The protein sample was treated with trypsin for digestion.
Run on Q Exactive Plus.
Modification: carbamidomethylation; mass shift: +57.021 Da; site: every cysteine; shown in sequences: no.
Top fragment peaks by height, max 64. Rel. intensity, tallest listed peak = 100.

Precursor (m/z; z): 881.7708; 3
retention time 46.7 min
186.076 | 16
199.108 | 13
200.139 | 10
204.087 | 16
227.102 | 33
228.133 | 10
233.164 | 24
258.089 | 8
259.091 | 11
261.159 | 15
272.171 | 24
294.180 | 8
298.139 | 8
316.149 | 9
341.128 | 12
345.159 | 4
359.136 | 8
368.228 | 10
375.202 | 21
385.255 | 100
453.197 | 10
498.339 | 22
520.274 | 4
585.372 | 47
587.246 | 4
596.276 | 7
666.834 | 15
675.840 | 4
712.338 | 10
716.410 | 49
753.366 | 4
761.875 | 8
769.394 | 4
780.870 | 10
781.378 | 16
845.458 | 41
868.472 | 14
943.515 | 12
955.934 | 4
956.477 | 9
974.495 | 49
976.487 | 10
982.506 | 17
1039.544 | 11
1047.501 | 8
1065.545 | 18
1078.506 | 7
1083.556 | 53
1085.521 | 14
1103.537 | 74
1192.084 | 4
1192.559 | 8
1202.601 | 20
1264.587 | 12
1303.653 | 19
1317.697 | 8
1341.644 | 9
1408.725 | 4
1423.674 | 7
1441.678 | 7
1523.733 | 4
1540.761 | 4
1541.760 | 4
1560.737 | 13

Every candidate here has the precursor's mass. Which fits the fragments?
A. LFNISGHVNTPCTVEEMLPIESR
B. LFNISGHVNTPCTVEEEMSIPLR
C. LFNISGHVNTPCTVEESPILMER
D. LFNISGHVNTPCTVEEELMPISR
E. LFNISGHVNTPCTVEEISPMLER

(B)

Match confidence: 0.99
Marked peaks:
199.108 internal-TP
200.139 internal-NI-CO
228.133 internal-NI
233.164 a2
258.089 internal-PC
259.091 internal-EE
261.159 b2
341.128 internal-TPC-H2O
359.136 internal-TPC
368.228 y3-NH3
375.202 b3
385.255 y3
498.339 y4
585.372 y5
587.246 internal-PCTVE
712.338 b13-H2O 2+
716.410 y6
761.875 b14-H2O 2+
769.394 b7
780.870 y13 2+
781.378 y13 2+ M+1
845.458 y7
868.472 b8
955.934 b17-NH3 2+
956.477 y8-H2O
974.495 y8
982.506 b9
1065.545 b10-H2O
1078.506 y19 2+
1083.556 b10
1085.521 y9-H2O
1103.537 y9
1202.601 y10
1303.653 y11
1423.674 b13-H2O
1441.678 b13
1523.733 b14-NH3
1540.761 b14
1541.760 b14 M+1
1560.737 y13